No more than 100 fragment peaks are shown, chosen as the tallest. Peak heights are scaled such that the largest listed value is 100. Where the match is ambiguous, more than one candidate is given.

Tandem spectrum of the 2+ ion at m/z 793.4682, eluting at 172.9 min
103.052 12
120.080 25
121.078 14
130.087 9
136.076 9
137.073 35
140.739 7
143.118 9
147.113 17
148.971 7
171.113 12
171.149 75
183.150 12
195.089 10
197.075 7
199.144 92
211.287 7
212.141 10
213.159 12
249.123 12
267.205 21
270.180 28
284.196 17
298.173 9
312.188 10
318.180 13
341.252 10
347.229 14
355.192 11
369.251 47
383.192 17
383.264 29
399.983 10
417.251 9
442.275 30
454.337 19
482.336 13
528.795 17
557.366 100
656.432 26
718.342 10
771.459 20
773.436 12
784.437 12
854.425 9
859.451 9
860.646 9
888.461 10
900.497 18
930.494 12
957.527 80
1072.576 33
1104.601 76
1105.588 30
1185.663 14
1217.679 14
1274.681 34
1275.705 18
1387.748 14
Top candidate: VVLGLFGEDVPITVK
Posterior probability: 0.99
Modified residues: none
Monoisotopic mass: 1584.9127 Da
Intensity explained: 64%
Backbone bonds with an ion: 11 of 14
From protein: Peptidyl-prolyl cis-trans isomerase (LOC112290485, A0A2K1JKX4)
Organism: Physcomitrium patens
Interpreted peaks:
- 147.11: y1
- 347.23: y3
- 557.37: y5
- 656.43: y6
- 771.46: y7
- 900.50: y8
- 957.53: y9
- 1104.60: y10
- 1217.68: y11
- 1274.68: y12
- 199.14: b2
- 369.25: b4
- 482.34: b5
- 930.49: b9
- 130.09: y1-NH3
- 171.15: a2
- 341.25: a4
- 454.34: a5
- 143.12: internal-LG-CO
- 171.11: internal-LG
- 213.16: internal-VL
- 270.18: internal-VLG
- 284.20: internal-LGL
- 318.18: internal-GLF
- 383.26: internal-VLGL
- 120.08: imm(F)

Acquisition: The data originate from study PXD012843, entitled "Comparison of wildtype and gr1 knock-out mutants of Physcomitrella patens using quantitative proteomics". Biological source: Physcomitrium patens. Sample conditions: material: protonema; treatment: high light; time: 1 h; mixed genotypes: wild type background (plastid roGFP2 sensor line) and gr1 knockout. Enzyme used for proteolysis: trypsin. Spectra were acquired by HCD fragmentation; the instrument was Q Exactive.